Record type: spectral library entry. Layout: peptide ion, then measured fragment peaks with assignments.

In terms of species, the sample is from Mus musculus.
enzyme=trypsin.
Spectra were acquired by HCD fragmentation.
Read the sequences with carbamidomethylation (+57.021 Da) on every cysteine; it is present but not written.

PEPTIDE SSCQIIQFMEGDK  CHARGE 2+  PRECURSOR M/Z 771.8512
967.457|100.0[y8]  133.043|91.7[imm. C(cam)]  289.097|85.7[internal CQ]  129.103|69.0[y1-18]  726.312|61.7[y6]  120.081|61.1[imm. F]  159.092|60.2  147.113|59.4[y1]
185.165|54.1  244.166|50.7  110.072|50.2  136.076|49.6  579.244|47.5[y5]  448.204|46.6[y4]  1080.541|45.8[y9]  319.162|43.7[y3]
910.512|42.5  854.370|40.6[y7]  317.092|38.1[b3-18]  201.124|37.0  219.149|35.5  837.344|34.7[y7-17]  213.160|31.9  242.150|31.2[internal QI]
463.162|31.2[b4]  130.086|29.5[y1-17]  173.129|29.1  625.344|25.8  175.119|25.6  1023.599|25.5  178.065|25.2  247.145|23.8
183.149|23.1  389.219|22.5[internal IQF]  488.284|22.2  175.072|22.2[b2]  352.128|22.0  130.066|21.5  272.173|21.1  430.194|20.7[y4-18]
Confidence: firm

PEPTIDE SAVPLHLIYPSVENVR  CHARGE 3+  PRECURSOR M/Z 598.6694
537.315|100.0[b10-18^2]  800.427|87.1[y7]  136.076|48.5[imm. Y]  159.077|44.0[b2]  703.373|39.8[y6]  277.119|39.6  244.166|38.9  963.491|38.4[y8]
769.446|36.5  131.082|33.1[a2]  129.102|32.7  461.288|32.0[internal PLHL]  911.452|31.1  808.471|30.6  1076.569|29.9[y9]  707.422|25.8
921.555|25.5  569.317|25.4  249.123|24.4  348.203|23.9[internal PLH]  526.289|23.2  251.150|22.7[internal LH]  616.339|20.8[y5]  517.273|20.6[y4]
211.144|20.5[internal PL]  400.716|20.4[y7^2]  574.372|20.1[internal PLHLI]  175.119|19.7[y1]  183.149|19.2[internal PL-28]  1189.654|18.0[y10]  429.245|17.2  147.113|16.2
130.087|14.3  199.181|13.9  831.504|13.5[b8]  392.232|13.4  718.428|13.4[b7]  520.289|12.6  364.235|12.2[internal LHL]  173.129|11.6
Confidence: firm

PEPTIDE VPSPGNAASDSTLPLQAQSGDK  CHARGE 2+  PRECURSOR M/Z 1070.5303
943.485|100.0[y9]  928.953|28.1[y19^2]  605.290|28.0[y6]  1446.705|24.6[y14]  1244.647|20.3[y12]  1517.745|19.8[y15]  406.193|18.1[y4]  1118.541|16.9
288.203|14.6  229.118|14.1  1056.574|13.8[y10]  1117.540|13.8  1006.587|13.6  733.349|13.4[y7]  169.134|12.0[a2]  269.125|12.0[internal PGN]
896.414|11.0[b10]  340.163|10.7[internal PGNA]  1604.781|10.6  1197.572|10.4[b13]  197.129|10.4[b2]  606.284|10.4[b7-17]  534.252|10.1[y5]  1020.996|9.8[y21^2]
1157.613|9.7[y11]  613.255|9.1  1359.679|8.8[y13]  1943.939|8.5[y20]  1588.774|8.4[y16]  1603.793|8.3  797.355|8.2  319.161|8.2[y3]
926.464|7.5[y9-17]  201.123|7.4  914.420|7.1  517.225|6.9[y5-17]  284.161|6.8[b3]  920.443|6.7[y19-17^2]  147.113|6.6[y1]  175.120|6.5
Confidence: firm

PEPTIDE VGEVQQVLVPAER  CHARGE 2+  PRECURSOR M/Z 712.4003
472.252|100.0[y4]  684.405|64.9[y6]  286.140|64.2[b3]  783.481|40.4[y7]  911.545|39.3  129.103|36.8[a2]  110.072|34.4  1039.594|33.5[y9]
175.119|32.8[y1]  571.320|32.3[y5]  209.104|25.1  101.071|24.1[imm. Q]  102.055|22.9[imm. E]  147.113|22.2  136.076|20.4  157.097|20.2[b2]
228.134|19.6[internal VQ]  120.081|18.0  641.309|17.2  187.072|17.0[internal GE]  183.113|14.8  339.167|14.1  455.221|13.9[y4-17]  201.123|13.4[internal EV-28]
781.367|13.4  130.087|12.7  452.251|12.6  311.171|12.4  258.145|12.4[a3]  385.209|12.2[b4]  1022.569|11.6[y9-17]  1214.690|10.4
357.213|10.3[a4]  221.129|10.1  229.118|10.1[internal EV]  1024.519|9.9  257.124|9.9[internal QQ]  542.239|9.6  511.296|9.2[y9-18^2]  549.271|8.9
Confidence: firm